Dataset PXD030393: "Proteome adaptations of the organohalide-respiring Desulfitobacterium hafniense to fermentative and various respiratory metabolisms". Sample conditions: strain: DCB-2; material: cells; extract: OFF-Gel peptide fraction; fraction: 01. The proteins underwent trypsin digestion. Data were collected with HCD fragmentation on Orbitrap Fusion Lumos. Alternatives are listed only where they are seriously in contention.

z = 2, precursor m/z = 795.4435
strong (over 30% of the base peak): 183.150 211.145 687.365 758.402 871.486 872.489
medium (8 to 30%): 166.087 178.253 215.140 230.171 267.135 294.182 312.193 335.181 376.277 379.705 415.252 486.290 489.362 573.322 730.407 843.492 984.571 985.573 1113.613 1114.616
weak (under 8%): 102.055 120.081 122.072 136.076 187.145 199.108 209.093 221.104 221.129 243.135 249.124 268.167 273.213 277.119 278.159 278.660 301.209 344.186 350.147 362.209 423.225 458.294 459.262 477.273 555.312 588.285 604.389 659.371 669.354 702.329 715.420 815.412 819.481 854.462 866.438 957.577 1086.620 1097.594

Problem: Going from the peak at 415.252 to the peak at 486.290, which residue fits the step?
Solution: gap=71.038; residue=alanine (A); residue mass=71.037

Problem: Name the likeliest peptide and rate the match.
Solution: (+229.16)-ANASNAIIEPLTF 99%

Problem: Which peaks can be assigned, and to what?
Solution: imm E at 102.055; imm F at 120.081; y(1)+ at 166.087; int PL-CO at 183.150; int LT-CO at 187.145; int PL at 211.145; int LT at 215.140; tag ion at 230.171; int IE at 243.135; y(2)-H2O+ at 249.124; y(2)+ at 267.135; a(1)+ at 273.213; int PLT-H2O at 294.182; b(1)+ at 301.209; int PLT at 312.193; y(3)-H2O+ at 362.209; b(2)+ at 415.252; a(3)+ at 458.294; y(4)-H2O+ at 459.262; y(4)+ at 477.273; b(3)+ at 486.290; b(4)-H2O+ at 555.312; b(4)+ at 573.322; a(5)+ at 659.371; b(5)-H2O+ at 669.354; b(5)+ at 687.365; a(6)+ at 730.407; b(6)+ at 758.402; a(7)+ at 843.492; b(7)-NH3+ at 854.462; b(7)+ at 871.486; b(7)+ isotope at 872.489; b(8)+ at 984.571; b(8)+ isotope at 985.573; b(9)+ at 1113.613